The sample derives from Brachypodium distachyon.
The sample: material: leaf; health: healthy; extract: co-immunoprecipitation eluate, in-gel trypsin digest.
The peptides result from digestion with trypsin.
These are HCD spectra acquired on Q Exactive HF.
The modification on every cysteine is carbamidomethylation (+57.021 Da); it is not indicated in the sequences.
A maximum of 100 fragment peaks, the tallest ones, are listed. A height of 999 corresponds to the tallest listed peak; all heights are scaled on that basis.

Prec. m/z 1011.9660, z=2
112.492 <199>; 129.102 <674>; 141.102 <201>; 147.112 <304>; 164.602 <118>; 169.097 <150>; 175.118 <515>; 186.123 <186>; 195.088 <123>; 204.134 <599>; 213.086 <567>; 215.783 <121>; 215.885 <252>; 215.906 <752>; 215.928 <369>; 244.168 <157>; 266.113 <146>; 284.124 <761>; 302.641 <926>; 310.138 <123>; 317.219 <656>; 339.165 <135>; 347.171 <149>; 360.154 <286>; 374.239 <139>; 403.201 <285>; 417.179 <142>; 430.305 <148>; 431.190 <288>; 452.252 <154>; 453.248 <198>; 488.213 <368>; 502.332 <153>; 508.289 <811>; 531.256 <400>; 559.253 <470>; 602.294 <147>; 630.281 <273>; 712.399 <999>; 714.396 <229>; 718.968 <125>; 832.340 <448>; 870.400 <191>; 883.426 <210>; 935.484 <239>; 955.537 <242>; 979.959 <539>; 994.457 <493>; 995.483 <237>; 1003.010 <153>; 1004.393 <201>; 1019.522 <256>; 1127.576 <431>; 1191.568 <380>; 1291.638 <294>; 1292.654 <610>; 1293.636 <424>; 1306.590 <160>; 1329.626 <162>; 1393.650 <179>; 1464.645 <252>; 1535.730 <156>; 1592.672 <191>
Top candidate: APDFGAASDGDGDRNM(ox)IIGK, probability 99%
Elemental formula: C83H131N25O32S | Error: +3.1 ppm | Intensity explained: 46% | Cleavages seen: 13 of 19 | Protein's organism: Brachypodium distachyon | Order not shown by the fragments: A1-P2, G10-D11, G12-M16
What each peak is: 147.112 (y1), 204.134 (y2), 317.219 (y3), 430.305 (y4), 1019.522 (y9), 1191.568 (y11), 1306.590 (y12), 1393.650 (y13), 1535.730 (y15), 870.400 (y17^2+), 169.097 (b2), 284.124 (b3), 431.190 (b4), 488.213 (b5), 559.253 (b6), 630.281 (b7), 832.340 (b9), 1004.393 (b11), 129.102 (y1-18), 186.123 (y2-18), 1127.576 (y11-64), 266.113 (b3-18), 141.102 (a2), 531.256 (a6), 602.294 (a7), 979.959 (prec-64^2+), 347.171 (internal-FGAA), 360.154 (internal-PDF), 417.179 (internal-PDFG)